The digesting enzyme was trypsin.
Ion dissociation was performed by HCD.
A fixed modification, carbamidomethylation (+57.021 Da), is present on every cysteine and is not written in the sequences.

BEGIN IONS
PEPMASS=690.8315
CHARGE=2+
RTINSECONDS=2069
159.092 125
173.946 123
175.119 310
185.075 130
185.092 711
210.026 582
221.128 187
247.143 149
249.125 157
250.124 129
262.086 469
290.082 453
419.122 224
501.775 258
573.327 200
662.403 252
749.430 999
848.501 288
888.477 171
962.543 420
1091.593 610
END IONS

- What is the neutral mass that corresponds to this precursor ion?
  First m/z − 1.00728, then × 2: 1379.648 Da.

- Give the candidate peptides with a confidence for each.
  #1 CEENVSFNILR, confident, 99%

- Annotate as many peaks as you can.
  175.119 (y(1)+) | 662.403 (y(5)+) | 749.430 (y(6)+) | 848.501 (y(7)+) | 962.543 (y(8)+) | 1091.593 (y(9)+) | 290.082 (b(2)+) | 419.122 (b(3)+) | 262.086 (a(2)+)